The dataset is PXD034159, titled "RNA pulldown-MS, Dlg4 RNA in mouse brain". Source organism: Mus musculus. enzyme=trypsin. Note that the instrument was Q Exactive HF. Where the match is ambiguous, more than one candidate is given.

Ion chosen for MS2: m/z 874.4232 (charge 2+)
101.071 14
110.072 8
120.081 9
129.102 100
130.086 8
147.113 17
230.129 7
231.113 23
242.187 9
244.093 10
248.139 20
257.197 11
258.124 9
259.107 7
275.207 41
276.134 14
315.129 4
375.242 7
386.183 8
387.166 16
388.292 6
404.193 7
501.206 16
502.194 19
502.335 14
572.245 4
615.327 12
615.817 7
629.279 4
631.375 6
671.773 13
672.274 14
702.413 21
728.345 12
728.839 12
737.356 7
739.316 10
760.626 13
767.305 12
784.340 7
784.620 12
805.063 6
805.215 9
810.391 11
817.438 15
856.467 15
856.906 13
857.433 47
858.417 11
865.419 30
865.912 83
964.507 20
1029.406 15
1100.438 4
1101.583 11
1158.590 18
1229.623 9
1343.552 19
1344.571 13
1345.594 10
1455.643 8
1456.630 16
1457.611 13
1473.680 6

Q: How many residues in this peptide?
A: A total of 15 residues.

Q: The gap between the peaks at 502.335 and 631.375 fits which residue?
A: Here the gap is 129.040, a match for glutamate (E) with its residue mass of 129.043.

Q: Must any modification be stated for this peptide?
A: No.

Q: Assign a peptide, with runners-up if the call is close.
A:
#1 QFQDAGHFDAENIKK - confident, 99%

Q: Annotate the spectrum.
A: a1 (101.071); imm. H (110.072); imm. F (120.081); y1-H2O (129.102); y1-NH3 (130.086); y1 (147.113); int IK (242.187); int QD (244.093); a2 (248.139); y2-H2O (257.197); b2-H2O (258.124); b2-NH3 (259.107); y2 (275.207); b2 (276.134); int QDA (315.129); b3-H2O (386.183); b3-NH3 (387.166); y3 (388.292); b3 (404.193); b4-H2O (501.206); b4-NH3 (502.194); y4 (502.335); b5-H2O (572.245); y5 (631.375); b12-H2O^2 (671.773); b12-H2O^2 13C (672.274); y6 (702.413); y13-NH3^2 (728.345); b7-NH3 (767.305); b7 (784.340); y14^2 (810.391); y7 (817.438); precursor-H2O^2 (865.419); precursor-NH3^2 (865.912); y8 (964.507); b9-NH3 (1029.406); b10-NH3 (1100.438); y10 (1158.590); y11 (1229.623)

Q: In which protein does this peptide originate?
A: Spectrin alpha chain, non-erythrocytic 1 (Sptan1, P16546), residues 743 to 757.

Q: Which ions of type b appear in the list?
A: b2, b3 and b7.

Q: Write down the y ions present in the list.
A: y1, y2, y3, y4, y5, y6, y7, y8, y10, y11 and y14.